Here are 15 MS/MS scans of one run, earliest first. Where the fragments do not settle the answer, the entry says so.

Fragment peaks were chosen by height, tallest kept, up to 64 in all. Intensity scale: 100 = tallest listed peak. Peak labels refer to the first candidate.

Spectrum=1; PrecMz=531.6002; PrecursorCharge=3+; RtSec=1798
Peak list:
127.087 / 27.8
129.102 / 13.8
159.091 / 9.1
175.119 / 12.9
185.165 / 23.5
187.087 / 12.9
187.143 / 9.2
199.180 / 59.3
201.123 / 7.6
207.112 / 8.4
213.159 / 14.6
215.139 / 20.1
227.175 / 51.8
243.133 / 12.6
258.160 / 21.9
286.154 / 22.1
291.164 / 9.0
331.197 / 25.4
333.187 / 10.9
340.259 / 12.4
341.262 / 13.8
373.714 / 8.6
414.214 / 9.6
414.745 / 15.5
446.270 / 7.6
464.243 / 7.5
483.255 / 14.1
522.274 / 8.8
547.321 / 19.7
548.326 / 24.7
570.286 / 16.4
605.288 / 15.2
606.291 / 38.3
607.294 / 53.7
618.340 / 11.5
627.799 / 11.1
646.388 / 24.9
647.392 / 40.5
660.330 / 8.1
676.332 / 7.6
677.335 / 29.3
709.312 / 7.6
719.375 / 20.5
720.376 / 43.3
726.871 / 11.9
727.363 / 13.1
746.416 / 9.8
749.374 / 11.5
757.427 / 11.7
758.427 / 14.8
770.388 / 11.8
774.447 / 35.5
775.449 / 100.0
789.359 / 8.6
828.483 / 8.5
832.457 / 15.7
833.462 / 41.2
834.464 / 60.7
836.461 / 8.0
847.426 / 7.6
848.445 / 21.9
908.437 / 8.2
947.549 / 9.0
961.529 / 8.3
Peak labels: 175.119 -> y1, 709.312 -> y5, 908.437 -> y7, 243.133 -> b2, 286.154 -> y2-H2O, 215.139 -> a2
Call: LEEALEAKEEFER
ID confidence: 30%
Observed mass: 1591.779 Da

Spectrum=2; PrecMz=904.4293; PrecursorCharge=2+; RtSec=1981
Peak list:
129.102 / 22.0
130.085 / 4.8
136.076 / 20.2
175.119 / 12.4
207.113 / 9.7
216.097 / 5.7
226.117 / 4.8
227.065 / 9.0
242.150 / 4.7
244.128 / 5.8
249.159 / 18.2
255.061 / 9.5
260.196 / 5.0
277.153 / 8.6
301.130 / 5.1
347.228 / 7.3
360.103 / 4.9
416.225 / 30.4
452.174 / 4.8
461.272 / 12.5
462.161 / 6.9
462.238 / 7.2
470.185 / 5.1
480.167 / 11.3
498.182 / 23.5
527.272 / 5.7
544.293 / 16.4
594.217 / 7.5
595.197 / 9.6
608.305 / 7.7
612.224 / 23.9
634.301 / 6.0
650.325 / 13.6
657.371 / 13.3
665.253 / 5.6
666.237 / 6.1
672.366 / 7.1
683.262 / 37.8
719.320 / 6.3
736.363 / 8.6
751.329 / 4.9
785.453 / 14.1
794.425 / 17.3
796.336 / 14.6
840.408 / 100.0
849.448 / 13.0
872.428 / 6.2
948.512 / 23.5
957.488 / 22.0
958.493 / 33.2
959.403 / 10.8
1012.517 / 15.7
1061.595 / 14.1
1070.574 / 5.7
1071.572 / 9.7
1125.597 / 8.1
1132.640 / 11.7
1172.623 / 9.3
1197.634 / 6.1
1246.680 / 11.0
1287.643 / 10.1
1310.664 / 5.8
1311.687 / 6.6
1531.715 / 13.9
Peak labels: -
Call: none found
Observed mass: 1806.844 Da

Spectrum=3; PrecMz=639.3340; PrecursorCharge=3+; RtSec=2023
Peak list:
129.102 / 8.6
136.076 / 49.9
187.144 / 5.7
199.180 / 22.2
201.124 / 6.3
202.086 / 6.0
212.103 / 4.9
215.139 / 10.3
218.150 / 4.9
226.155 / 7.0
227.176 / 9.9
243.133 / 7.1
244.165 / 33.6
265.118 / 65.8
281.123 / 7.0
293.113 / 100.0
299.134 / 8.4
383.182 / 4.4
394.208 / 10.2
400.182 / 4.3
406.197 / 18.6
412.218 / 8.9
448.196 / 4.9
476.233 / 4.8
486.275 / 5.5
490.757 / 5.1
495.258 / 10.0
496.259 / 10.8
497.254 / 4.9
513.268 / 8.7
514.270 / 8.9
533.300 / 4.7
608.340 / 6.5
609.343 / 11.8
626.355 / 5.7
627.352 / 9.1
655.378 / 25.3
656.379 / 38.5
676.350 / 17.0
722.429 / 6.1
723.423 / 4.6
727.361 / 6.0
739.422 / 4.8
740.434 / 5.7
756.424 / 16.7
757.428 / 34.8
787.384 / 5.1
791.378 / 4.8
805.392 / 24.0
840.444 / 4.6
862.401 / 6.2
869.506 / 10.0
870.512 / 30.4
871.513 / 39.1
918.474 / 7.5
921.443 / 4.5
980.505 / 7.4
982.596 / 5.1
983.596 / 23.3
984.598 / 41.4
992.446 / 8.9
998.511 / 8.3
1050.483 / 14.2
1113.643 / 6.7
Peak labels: -
Call: unidentified
Observed mass: 1914.980 Da

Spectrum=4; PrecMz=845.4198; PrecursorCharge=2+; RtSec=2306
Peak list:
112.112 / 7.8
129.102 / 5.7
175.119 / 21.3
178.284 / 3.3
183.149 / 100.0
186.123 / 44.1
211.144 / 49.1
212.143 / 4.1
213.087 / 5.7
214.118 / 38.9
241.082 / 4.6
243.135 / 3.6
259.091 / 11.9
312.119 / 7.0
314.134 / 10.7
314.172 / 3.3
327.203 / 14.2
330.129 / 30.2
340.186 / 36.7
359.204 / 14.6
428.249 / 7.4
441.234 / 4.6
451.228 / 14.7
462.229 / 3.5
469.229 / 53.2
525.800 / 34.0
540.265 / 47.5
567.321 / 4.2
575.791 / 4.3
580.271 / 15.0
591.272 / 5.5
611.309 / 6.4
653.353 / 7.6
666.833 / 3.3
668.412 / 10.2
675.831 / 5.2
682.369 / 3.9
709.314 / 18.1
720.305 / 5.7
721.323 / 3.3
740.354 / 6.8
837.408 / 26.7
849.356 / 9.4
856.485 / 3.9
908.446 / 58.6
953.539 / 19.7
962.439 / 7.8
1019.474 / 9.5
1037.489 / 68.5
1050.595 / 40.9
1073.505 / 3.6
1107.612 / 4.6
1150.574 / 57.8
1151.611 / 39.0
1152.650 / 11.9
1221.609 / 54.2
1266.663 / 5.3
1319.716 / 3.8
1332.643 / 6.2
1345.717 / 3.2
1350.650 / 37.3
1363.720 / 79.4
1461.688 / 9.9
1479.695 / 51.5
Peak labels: 175.119 -> y1, 451.228 -> y3, 580.271 -> y4, 709.314 -> y5, 837.408 -> y6, 908.446 -> y7, 1037.489 -> y8, 1150.574 -> y9, 575.791 -> y9 2+, 1221.609 -> y10, 611.309 -> y10 2+, 1350.650 -> y11, 675.831 -> y11 2+, 1479.695 -> y12, 740.354 -> y12 2+, 211.144 -> b2, 340.186 -> b3, 469.229 -> b4, 540.265 -> b5, 653.353 -> b6, 1019.474 -> y8-H2O, 1332.643 -> y11-H2O, 1461.688 -> y12-H2O, 183.149 -> a2, 441.234 -> a4, 241.082 -> int(EE-H2O), 243.135 -> int(LE), 259.091 -> int(EE), 312.119 -> int(EEA-H2O), 314.172 -> int(EAL), 330.129 -> int(EEA)
Call: [Delta:H(2)C(2)]-ALEEALEAKEEFER
ID confidence: 85%
Calculated mass: 1688.8257 Da
Precursor mass error: -0.4 ppm
Matched intensity: 64%
Source protein: Myosin-10 (Myh10, Q61879)
Observed mass: 1688.825 Da

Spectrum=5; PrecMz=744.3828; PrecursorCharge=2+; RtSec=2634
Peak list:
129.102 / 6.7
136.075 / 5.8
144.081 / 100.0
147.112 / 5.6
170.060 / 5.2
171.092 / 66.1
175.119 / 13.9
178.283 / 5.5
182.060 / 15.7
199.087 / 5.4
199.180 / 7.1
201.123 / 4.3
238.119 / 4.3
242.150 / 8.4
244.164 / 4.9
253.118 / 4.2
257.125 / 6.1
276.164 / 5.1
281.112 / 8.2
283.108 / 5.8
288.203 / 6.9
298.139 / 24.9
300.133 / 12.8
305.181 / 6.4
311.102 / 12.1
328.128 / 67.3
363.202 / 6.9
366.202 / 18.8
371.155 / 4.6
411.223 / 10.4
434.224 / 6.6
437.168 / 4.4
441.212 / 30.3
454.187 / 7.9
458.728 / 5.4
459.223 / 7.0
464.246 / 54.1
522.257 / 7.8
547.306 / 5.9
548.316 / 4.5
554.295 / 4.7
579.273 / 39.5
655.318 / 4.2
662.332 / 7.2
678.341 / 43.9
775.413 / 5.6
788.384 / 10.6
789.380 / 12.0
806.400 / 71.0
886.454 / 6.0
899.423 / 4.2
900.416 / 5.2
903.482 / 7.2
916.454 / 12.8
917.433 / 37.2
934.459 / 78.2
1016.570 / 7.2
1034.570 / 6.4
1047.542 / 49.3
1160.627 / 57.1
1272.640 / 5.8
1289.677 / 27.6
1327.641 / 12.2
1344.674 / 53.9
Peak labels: 147.112 -> y1, 305.181 -> y3, 434.224 -> y4, 547.306 -> y5, 662.332 -> y6, 775.413 -> y7, 903.482 -> y8, 1016.570 -> y9, 371.155 -> b3, 129.102 -> y1-H2O, 886.454 -> y8-NH3, 238.119 -> b2-H2O, 454.187 -> b4-H2O
Call: [Acetyl]-VNDTIQIDLETGK
ID confidence: 40%
Observed mass: 1486.751 Da

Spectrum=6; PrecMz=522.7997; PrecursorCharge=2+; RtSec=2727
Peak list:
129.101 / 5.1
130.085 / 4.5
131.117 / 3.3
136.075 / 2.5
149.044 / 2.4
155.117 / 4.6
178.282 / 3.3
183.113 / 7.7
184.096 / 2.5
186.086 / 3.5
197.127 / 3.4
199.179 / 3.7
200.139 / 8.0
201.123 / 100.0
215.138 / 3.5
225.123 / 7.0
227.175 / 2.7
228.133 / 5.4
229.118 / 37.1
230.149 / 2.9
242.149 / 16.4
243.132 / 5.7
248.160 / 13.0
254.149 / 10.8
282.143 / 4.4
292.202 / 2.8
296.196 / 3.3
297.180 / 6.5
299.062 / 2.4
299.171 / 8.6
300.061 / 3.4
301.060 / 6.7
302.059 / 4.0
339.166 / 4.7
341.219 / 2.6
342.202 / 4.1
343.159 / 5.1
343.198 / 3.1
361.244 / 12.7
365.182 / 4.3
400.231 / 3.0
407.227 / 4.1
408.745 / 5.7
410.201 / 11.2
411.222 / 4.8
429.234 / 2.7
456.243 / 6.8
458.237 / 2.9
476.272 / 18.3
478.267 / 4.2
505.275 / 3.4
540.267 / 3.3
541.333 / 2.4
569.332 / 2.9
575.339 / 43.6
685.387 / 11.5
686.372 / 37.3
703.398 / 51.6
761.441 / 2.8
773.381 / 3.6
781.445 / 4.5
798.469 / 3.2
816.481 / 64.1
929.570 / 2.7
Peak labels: 248.160 -> y2, 361.244 -> y3, 476.272 -> y4, 575.339 -> y5, 703.398 -> y6, 816.481 -> y7, 408.745 -> y7 2+, 929.570 -> y8, 229.118 -> b2, 342.202 -> b3, 569.332 -> b5, 129.101 -> y1-H2O, 130.085 -> y1-NH3, 230.149 -> y2-H2O, 685.387 -> y6-H2O, 686.372 -> y6-NH3, 343.198 -> y6-H2O 2+, 798.469 -> y7-H2O, 400.231 -> y7-NH3 2+, 201.123 -> a2, 541.333 -> a5, 197.127 -> int(LT-H2O), 199.179 -> int(LL-CO), 200.139 -> int(QV-CO), 215.138 -> int(LT), 227.175 -> int(LL), 228.133 -> int(QV), 242.149 -> int(LQ), 341.219 -> int(LQV), 343.159 -> int(QVD), 429.234 -> int(VDLT), 456.243 -> int(LQVD)
Call: N[Deamidated]LLQVDLTK
ID confidence: 99%
Chemical formula: C46H81N11O16
Calculated mass: 1043.5863 Da
Precursor mass error: -1.4 ppm
Matched intensity: 77%
Observed mass: 1043.585 Da

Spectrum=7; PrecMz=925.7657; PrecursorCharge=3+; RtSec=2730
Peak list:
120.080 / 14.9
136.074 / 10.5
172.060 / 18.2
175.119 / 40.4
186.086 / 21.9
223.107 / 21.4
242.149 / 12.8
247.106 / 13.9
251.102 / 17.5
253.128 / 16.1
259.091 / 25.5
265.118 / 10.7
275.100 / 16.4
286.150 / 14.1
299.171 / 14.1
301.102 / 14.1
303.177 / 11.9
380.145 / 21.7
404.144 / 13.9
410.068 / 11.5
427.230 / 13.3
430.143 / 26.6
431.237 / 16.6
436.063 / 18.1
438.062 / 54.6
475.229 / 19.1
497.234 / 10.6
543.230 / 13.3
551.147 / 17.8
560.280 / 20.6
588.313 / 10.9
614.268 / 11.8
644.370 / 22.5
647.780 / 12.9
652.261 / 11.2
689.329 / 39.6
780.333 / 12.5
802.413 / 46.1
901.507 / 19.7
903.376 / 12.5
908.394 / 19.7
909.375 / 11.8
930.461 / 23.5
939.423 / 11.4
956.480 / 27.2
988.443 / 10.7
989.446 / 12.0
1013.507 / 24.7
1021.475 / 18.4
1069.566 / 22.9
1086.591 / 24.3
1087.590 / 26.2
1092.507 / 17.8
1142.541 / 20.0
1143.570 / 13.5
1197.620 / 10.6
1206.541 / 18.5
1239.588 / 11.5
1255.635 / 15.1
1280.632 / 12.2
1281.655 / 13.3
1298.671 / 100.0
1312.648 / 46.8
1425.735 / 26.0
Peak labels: 175.119 -> y1, 303.177 -> y2, 431.237 -> y3, 560.280 -> y4, 689.329 -> y5, 802.413 -> y6, 930.461 -> y7, 1206.541 -> y9, 259.091 -> b2, 652.261 -> b5, 780.333 -> b6, 908.394 -> b7, 1021.475 -> b8, 1092.507 -> b9, 1239.588 -> b10, 286.150 -> y2-NH3, 1013.507 -> y8-CH4SO, 1142.541 -> y9-CH4SO, 1255.635 -> y10-CH4SO, 989.446 -> y16-NH3 2+, 120.080 -> immonium F
Call: EEQHQQQIAFSELEM[Oxidation]QLEEQQR at M+1
ID confidence: 99%
Chemical formula: C115H180N34O44S
Calculated mass: 2773.2613 Da
Matched intensity: 34%
Source protein: Kinesin-like protein KIF7 (Kif7, B7ZNG0)
Observed mass: 2774.275 Da (M+1 peak)

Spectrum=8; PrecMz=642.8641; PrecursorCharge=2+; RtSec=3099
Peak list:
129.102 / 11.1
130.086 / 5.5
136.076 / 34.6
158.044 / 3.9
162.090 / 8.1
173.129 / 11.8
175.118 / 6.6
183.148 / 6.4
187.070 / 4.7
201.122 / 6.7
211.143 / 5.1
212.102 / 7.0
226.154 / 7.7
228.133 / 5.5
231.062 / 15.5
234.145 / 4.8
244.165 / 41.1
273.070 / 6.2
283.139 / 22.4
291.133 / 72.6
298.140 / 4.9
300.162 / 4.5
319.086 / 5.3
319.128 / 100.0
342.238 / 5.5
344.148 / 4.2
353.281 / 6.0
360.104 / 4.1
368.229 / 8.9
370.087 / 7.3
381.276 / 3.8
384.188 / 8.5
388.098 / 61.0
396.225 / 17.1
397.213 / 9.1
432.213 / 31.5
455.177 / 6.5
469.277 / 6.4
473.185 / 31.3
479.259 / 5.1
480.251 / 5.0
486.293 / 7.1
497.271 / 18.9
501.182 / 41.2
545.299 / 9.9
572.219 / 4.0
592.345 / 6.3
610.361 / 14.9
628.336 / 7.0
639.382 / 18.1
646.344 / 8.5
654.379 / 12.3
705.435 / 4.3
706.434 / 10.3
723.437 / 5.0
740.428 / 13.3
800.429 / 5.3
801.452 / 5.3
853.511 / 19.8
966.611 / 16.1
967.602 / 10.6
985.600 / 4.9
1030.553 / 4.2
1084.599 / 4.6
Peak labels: 244.165 -> y2, 639.382 -> y6, 740.428 -> y7, 853.511 -> y8, 319.128 -> b2, 432.213 -> b3, 545.299 -> b4, 646.344 -> b5, 129.102 -> y1-H2O, 130.086 -> y1-NH3, 226.154 -> y2-H2O, 628.336 -> b5-H2O, 162.090 -> a1, 291.133 -> a2, 183.148 -> int(IP-CO), 211.143 -> int(IP), 212.102 -> int(PN), 283.139 -> int(PNA), 384.188 -> int(TPNA), 396.225 -> int(PNAI), 136.076 -> immonium Y
Call: [Delta:H(2)C(2)]-YEILTPNAIPK
ID confidence: 80%
Observed mass: 1283.714 Da

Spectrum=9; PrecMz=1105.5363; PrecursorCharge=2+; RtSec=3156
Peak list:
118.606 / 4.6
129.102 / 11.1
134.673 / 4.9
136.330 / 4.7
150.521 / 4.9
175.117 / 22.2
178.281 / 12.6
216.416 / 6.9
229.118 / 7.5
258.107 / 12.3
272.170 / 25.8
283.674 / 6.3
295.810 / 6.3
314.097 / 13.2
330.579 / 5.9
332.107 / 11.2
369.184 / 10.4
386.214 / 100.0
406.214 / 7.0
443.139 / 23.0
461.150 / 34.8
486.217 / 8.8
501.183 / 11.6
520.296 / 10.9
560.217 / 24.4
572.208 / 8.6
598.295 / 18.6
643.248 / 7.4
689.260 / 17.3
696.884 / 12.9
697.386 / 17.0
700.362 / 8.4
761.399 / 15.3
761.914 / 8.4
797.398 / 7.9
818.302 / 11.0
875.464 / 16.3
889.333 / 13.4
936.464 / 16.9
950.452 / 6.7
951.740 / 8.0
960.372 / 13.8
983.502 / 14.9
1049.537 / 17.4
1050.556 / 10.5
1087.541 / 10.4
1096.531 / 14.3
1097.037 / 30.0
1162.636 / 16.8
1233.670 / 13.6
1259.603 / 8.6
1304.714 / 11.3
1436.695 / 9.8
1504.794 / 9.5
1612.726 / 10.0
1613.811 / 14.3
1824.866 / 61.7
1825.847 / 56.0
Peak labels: 175.117 -> y1, 272.170 -> y2, 386.214 -> y3, 598.295 -> y5, 696.884 -> y13 2+, 761.399 -> y14 2+, 875.464 -> y16 2+, 983.502 -> y18 2+, 332.107 -> b3, 461.150 -> b4, 560.217 -> b5, 689.260 -> b6, 818.302 -> b7, 889.333 -> b8, 960.372 -> b9, 1824.866 -> b17, 369.184 -> y3-NH3, 936.464 -> y8-NH3, 1049.537 -> y9-NH3, 1162.636 -> y10-NH3, 1233.670 -> y11-NH3, 1304.714 -> y12-NH3, 1504.794 -> y14-NH3, 314.097 -> b3-H2O, 443.139 -> b4-H2O, 1096.531 -> p-H2O 2+, 1097.037 -> p-NH3 2+, 229.118 -> int(EV), 697.386 -> y13 2+ iso1
Call: [Formyl]-SESEVEEAAAIIAQRPDNPR
ID confidence: 85%
Chemical formula: C91H148N28O36
Calculated mass: 2209.0611 Da
Precursor mass error: -1.4 ppm
Matched intensity: 68%
Source protein: Drebrin (Dbn1, Q9QXS6)
Observed mass: 2209.058 Da

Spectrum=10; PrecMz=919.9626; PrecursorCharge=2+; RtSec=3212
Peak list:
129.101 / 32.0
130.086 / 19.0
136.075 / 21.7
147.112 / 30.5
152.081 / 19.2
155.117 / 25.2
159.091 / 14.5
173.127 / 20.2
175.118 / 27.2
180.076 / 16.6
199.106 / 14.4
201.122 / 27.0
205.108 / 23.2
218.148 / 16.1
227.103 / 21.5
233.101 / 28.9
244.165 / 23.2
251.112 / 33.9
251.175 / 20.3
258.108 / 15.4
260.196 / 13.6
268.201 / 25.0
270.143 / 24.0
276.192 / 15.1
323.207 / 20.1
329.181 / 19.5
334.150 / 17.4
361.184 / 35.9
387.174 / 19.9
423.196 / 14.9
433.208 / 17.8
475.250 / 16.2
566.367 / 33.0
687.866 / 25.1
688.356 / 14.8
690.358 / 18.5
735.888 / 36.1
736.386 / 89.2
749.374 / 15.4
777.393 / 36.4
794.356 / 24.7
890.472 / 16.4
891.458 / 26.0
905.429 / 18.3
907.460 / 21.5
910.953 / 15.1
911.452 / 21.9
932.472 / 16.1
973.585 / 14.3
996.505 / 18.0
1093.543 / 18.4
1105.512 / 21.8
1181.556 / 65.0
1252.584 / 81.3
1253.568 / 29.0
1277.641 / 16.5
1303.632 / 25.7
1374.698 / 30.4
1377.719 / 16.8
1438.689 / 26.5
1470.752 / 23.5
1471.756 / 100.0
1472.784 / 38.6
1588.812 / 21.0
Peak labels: 147.112 -> y1, 218.148 -> y2, 475.250 -> y4, 932.472 -> y8, 1303.632 -> y11, 1588.812 -> y14, 180.076 -> b1, 251.112 -> b2, 423.196 -> b4, 794.356 -> b7, 907.460 -> b8, 129.101 -> y1-H2O, 130.086 -> y1-NH3, 201.122 -> y2-NH3, 329.181 -> y3-NH3, 1470.752 -> y13-NH3, 233.101 -> b2-H2O, 334.150 -> b3-H2O, 1105.512 -> b10-H2O, 152.081 -> a1, 910.953 -> p-H2O 2+, 911.452 -> p-NH3 2+
Call: [Acetyl]-HATALEELSEQLEQAK
ID confidence: 75%
Observed mass: 1837.911 Da

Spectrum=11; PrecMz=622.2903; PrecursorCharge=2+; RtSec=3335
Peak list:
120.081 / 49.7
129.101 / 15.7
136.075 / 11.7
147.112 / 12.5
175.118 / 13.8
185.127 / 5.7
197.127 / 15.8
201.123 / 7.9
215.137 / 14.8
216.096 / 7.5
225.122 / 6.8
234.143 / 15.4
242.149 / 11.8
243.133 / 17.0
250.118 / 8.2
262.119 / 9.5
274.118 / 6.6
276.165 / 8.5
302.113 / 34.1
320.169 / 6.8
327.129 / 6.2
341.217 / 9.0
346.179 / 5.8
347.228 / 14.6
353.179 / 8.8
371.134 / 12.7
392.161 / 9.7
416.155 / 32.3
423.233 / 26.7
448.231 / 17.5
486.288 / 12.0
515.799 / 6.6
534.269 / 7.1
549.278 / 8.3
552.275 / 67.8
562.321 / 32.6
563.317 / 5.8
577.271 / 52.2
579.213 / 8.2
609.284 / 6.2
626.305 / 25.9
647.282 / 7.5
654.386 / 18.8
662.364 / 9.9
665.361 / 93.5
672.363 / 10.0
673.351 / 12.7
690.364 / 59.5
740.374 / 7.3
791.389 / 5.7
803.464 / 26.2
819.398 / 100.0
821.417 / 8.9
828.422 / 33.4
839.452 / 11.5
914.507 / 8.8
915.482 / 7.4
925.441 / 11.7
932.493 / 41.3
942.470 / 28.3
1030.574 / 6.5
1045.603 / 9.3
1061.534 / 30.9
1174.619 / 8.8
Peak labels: 175.118 -> y1, 276.165 -> y2, 423.233 -> y3, 552.275 -> y4, 665.361 -> y5, 828.422 -> y6, 942.470 -> y7, 302.113 -> b3, 416.155 -> b4, 579.213 -> b5, 534.269 -> y4-H2O, 925.441 -> y7-NH3, 274.118 -> a3, 120.081 -> immonium F, 136.075 -> immonium Y
Call: GN[Ammonia-loss]FNYIEFTR
ID confidence: 70%
Observed mass: 1242.566 Da

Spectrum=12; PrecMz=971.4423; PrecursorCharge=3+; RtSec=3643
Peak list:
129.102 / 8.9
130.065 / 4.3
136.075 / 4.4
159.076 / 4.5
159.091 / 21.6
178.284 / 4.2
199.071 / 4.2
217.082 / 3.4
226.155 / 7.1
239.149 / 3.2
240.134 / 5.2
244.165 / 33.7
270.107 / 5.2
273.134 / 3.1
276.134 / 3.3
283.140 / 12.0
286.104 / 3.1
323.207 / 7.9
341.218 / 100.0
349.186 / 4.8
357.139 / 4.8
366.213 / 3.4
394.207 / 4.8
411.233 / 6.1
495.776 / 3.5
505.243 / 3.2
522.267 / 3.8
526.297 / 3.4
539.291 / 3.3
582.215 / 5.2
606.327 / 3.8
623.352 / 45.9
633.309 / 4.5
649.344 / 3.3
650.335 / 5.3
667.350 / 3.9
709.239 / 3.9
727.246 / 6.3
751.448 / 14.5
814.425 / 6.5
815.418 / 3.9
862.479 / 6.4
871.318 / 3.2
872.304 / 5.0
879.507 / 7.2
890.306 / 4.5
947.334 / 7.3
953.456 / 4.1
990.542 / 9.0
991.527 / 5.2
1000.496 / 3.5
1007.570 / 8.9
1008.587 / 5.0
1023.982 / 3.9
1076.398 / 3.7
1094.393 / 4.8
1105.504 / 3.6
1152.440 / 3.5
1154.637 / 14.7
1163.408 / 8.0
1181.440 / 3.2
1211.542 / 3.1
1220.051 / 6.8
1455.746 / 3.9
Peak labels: 244.165 -> y2, 341.218 -> y3, 526.297 -> y5, 623.352 -> y6, 751.448 -> y7, 879.507 -> y8, 1007.570 -> y9, 1220.051 -> y20 2+, 159.076 -> b2, 129.102 -> y1-H2O, 226.155 -> y2-H2O, 323.207 -> y3-H2O, 606.327 -> y6-NH3, 862.479 -> y8-NH3, 990.542 -> y9-NH3, 495.776 -> y9-NH3 2+, 1211.542 -> y20-NH3 2+, 270.107 -> b3-H2O, 357.139 -> b4-H2O, 199.071 -> int(SE-H2O), 217.082 -> int(SE), 283.140 -> int(PGQ), 411.233 -> int(QKPG), 136.075 -> immonium Y, 159.091 -> immonium W
Call: ASESVDS[Formyl]YGNSFM[Oxidation]HWYQQKPGQPPK
ID confidence: 15%
Could also be: ASESVDSYGNS[Formyl]FM[Oxidation]HWYQQKPGQPPK (15%)
The site of the modification is ambiguous.
Observed mass: 2911.305 Da

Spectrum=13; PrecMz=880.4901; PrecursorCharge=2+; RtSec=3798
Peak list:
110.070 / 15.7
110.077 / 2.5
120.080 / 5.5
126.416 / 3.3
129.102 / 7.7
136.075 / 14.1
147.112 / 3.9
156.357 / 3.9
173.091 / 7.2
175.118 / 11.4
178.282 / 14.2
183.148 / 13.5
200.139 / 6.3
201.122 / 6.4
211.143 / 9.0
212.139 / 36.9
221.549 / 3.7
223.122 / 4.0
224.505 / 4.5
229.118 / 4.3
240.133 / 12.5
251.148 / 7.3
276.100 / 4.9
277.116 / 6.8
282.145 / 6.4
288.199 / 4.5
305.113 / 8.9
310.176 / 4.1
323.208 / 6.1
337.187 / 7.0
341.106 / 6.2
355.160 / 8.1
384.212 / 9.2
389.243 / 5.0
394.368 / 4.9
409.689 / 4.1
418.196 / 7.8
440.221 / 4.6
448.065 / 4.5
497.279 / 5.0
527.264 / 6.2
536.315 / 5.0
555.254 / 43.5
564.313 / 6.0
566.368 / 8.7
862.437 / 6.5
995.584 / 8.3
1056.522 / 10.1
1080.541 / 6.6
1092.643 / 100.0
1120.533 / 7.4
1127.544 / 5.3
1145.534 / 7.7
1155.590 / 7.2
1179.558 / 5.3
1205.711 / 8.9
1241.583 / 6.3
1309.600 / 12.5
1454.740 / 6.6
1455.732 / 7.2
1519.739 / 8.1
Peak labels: 175.118 -> y1, 288.199 -> y2, 389.243 -> y3, 995.584 -> y9, 1092.643 -> y10, 1205.711 -> y11, 305.113 -> b2, 418.196 -> b3, 555.254 -> b4, 862.437 -> b7, 1454.740 -> b13-H2O, 277.116 -> a2, 173.091 -> int(AT), 183.148 -> int(LP-CO), 211.143 -> int(LP), 251.148 -> int(LH), 110.070 -> immonium H, 136.075 -> immonium Y, 1455.732 -> b13-H2O iso1
Call: [Delta:H(2)C(2)]-DYLHLPPEIVPATLR
ID confidence: 80%
Observed mass: 1758.966 Da

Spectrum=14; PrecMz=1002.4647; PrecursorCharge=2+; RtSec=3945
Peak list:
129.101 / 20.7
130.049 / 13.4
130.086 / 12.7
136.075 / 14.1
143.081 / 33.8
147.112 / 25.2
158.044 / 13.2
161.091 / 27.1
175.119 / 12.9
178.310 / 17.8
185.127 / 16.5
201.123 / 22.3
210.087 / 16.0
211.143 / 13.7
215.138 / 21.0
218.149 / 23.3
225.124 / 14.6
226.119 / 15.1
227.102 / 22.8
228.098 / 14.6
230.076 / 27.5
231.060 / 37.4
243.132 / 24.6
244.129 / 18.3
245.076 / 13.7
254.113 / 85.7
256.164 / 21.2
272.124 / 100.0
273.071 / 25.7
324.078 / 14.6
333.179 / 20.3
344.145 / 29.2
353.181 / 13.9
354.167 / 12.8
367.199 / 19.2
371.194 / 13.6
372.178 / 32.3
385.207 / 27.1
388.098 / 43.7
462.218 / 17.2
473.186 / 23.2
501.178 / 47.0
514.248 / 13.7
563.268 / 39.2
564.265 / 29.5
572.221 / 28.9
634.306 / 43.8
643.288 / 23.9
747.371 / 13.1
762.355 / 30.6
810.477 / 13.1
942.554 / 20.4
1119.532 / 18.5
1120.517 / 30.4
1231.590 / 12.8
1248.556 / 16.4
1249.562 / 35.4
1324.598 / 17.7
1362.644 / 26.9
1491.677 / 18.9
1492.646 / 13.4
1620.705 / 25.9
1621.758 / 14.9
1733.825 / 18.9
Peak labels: 147.112 -> y1, 218.149 -> y2, 333.179 -> y3, 462.218 -> y4, 563.268 -> y5, 634.306 -> y6, 762.355 -> y7, 1119.532 -> y10, 1248.556 -> y11, 272.124 -> b2, 385.207 -> b3, 514.248 -> b4, 643.288 -> b5, 129.101 -> y1-H2O, 130.086 -> y1-NH3, 201.123 -> y2-NH3, 254.113 -> b2-H2O, 367.199 -> b3-H2O, 244.129 -> a2, 353.181 -> int(QLE-H2O), 354.167 -> int(LEE-H2O), 371.194 -> int(QLE), 372.178 -> int(LEE)
Call: [Acetyl]-TQLEELEDELQATEDAK
ID confidence: 90%
Chemical formula: C83H134N20O37
Calculated mass: 2002.9219 Da
Precursor mass error: -3.5 ppm
Matched intensity: 42%
Observed mass: 2002.915 Da

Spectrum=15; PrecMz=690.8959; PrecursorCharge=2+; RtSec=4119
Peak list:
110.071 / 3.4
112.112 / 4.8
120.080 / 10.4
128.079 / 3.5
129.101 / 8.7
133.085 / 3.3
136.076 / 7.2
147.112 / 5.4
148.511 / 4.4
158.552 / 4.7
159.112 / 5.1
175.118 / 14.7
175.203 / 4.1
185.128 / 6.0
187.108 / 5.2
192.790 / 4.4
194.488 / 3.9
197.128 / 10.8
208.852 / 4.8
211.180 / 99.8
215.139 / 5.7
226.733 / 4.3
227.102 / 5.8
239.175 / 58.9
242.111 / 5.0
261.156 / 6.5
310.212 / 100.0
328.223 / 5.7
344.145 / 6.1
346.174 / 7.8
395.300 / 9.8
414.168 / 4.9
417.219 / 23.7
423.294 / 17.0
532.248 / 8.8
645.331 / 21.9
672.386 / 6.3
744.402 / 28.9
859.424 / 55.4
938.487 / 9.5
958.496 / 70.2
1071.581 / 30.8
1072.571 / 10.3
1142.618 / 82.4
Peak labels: 175.118 -> y1, 417.219 -> y3, 532.248 -> y4, 645.331 -> y5, 744.402 -> y6, 859.424 -> y7, 958.496 -> y8, 1071.581 -> y9, 1142.618 -> y10, 239.175 -> b2, 310.212 -> b3, 423.294 -> b4, 112.112 -> a1, 211.180 -> a2, 395.300 -> a4, 185.128 -> int(AI)
Call: [Delta:H(2)C(2)]-LVAIVDVIDQNR
ID confidence: 80%
Observed mass: 1379.777 Da

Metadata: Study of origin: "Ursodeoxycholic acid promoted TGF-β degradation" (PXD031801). Biological source: Mus musculus. Proteolysis: trypsin. Run on Orbitrap Fusion Lumos, fragmented with HCD.